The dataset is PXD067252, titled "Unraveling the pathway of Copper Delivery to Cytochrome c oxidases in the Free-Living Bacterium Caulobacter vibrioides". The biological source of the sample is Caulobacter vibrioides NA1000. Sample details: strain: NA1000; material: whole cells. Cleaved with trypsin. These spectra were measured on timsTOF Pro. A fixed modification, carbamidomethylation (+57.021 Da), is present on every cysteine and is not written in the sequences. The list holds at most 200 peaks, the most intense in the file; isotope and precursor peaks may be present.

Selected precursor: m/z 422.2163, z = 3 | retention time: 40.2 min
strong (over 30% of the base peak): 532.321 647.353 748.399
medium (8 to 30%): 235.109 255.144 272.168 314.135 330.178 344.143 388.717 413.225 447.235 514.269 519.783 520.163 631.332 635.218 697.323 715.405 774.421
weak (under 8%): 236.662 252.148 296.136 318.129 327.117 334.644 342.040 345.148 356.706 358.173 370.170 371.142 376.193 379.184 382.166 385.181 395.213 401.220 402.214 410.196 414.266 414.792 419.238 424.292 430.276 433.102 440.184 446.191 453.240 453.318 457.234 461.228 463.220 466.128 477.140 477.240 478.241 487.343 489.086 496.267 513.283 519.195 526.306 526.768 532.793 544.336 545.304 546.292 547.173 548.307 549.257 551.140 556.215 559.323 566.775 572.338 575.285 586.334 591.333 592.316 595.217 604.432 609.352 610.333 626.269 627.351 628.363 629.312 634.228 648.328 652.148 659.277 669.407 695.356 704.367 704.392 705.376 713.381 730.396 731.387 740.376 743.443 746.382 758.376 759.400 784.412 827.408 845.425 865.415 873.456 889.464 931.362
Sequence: FDLDFLTTHR
Match confidence: leaning, 70%
Not ruled out: something unlisted [doubtful, 30%]
Peak assignments: 413.225 is y3, 514.269 is y4, 627.351 is y5, 774.421 is y6, 889.464 is y7, 376.193 is b3, 395.213 is y3-H2O, 496.267 is y4-H2O, 609.352 is y5-H2O, 610.333 is y5-NH3, 358.173 is b3-H2O, 235.109 is a2